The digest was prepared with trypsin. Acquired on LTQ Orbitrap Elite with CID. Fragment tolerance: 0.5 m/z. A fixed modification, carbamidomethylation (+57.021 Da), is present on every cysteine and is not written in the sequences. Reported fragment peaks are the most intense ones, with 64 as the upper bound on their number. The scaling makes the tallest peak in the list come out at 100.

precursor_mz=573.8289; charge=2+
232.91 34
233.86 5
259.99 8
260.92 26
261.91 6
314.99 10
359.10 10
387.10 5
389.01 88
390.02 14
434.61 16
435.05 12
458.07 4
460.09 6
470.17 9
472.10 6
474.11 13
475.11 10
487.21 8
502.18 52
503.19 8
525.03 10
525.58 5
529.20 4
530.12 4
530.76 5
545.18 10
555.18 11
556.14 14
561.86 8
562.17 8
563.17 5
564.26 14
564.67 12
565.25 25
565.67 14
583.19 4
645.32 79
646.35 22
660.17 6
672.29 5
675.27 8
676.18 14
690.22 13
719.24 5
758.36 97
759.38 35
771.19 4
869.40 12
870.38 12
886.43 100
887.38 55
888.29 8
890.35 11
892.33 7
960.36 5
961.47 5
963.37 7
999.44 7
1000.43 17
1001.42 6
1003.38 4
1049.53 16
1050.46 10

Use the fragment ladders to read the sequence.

Given a precursor m/z of 573.8289 and a charge of 2+, the neutral mass equals 1145.643 Da.

In the y series, reading runs from the C-terminus and begins at water plus a proton (19.018):
y2 259.99: +240.97 = perhaps K/Q + L/I (order unknown)
y3 359.10: +99.11 = V
y4 487.21: +128.11 = K/Q
y6 645.32: +158.11 = perhaps A + S, or G + T (order unknown)
y7 758.36: +113.04 = L/I
y8 886.43: +128.07 = K/Q
y9 1049.53: +163.10 = Y
Spacing between the final y ion and MH+: 97.12 = P

With a proton (1.007) as the starting point, the b ladder from the N-terminus reads:
b2 260.92: +259.91 = perhaps E + M, or F + L/I, or L/I + M(+15.99), or P + Y (order unknown)
b3 389.01: +128.09 = K/Q
b4 502.18: +113.17 = L/I
b6 660.17: +157.99 = perhaps A + S, or G + T (order unknown)
b(n) 1000.43: +340.26 = a gap (residues unknown)
Delta mass, final b ion to full peptide (MH+ minus water): 128.21 = K/Q

Between the cleavages of b 1000.43 and y 259.99, by the precursor mass: 112.76 = L/I

So far the sequence reads PY(K/Q)L{157.99}(K/Q)VL(K/Q), with masses in place of the unread parts. Mass does not tell L from I, so L stands for either.

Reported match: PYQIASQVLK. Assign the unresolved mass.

AS weighs 158.069, for the gap of 157.99.
The whole peptide comes to 1145.644 Da, against 1145.643 measured.

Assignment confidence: near certain
Peak identities: 232.91 (a2), 259.99 (y2), 260.92 (b2), 359.10 (y3), 389.01 (b3), 390.02 (b3 M+1), 470.17 (y4-NH3), 474.11 (a4), 487.21 (y4), 502.18 (b4), 503.19 (b4 M+1), 545.18 (a5), 555.18 (b5-H2O), 556.14 (b5-NH3), 564.67 (parent-H2O^2+), 645.32 (y6), 646.35 (y6 M+1), 660.17 (b6), 758.36 (y7), 759.38 (y7 M+1), 771.19 (b7-NH3), 869.40 (b8-H2O or y8-NH3), 886.43 (y8), 1000.43 (b9), 1001.42 (b9 M+1), 1049.53 (y9), 1050.46 (y9 M+1)